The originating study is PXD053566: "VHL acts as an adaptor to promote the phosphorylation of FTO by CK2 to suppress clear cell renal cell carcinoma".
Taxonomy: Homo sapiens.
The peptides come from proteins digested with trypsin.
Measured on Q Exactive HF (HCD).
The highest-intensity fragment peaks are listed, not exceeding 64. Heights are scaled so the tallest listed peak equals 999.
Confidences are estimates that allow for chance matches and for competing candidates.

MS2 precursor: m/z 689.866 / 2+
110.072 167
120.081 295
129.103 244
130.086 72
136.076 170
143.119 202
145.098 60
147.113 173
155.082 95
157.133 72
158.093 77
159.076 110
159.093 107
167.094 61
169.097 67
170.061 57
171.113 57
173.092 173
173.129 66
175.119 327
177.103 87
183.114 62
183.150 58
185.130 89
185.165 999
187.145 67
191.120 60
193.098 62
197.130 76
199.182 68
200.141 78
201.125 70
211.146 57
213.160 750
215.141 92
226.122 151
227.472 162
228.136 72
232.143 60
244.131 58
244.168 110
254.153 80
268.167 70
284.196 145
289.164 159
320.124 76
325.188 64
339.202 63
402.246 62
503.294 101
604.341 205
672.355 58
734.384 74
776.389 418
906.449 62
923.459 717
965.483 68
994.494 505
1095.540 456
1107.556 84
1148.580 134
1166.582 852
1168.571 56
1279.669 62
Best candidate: VLATAFD(+57.02)TTLGGR
Conf.: 0.90
Competing matches: nothing close
Mods: carbamidomethylation on D7
Matched intensity: 69%
Cleavages seen: 12 of 12
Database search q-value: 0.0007
Protein's organism: Homo sapiens
Identified fragments:
110.072 167 ?
120.081 295 imm(F)
129.103 244 ?
130.086 72 ?
136.076 170 ?
143.119 202 internal LG-CO
145.098 60 internal AT-CO
147.113 173 ?
155.082 95 internal AT-H2O
157.133 72 internal LA-CO
158.093 77 y1-NH3
159.076 110 ?
159.093 107 ?
167.094 61 ?
169.097 67 ?
170.061 57 ?
171.113 57 internal LG
173.092 173 internal AT
173.129 66 ?
175.119 327 y1
177.103 87 ?
183.114 62 ?
183.150 58 ?
185.130 89 internal LA
185.165 999 a2
187.145 67 ?
191.120 60 ?
193.098 62 ?
197.130 76 ?
199.182 68 ?
200.141 78 ?
201.125 70 ?
211.146 57 ?
213.160 750 b2
215.141 92 ?
226.122 151 ?
227.472 162 ?
228.136 72 internal LGG
232.143 60 y2
244.131 58 internal ATA
244.168 110 ?
254.153 80 ?
268.167 70 ?
284.196 145 b3
289.164 159 y3
320.124 76 internal FD(+57.02)
325.188 64 ?
339.202 63 ?
402.246 62 y4
503.294 101 y5
604.341 205 y6
672.355 58 ?
734.384 74 ?
776.389 418 y7
906.449 62 ?
923.459 717 y8
965.483 68 ?
994.494 505 y9
1095.540 456 y10
1107.556 84 ?
1148.580 134 y11-H2O
1166.582 852 y11
1168.571 56 ?
1279.669 62 y12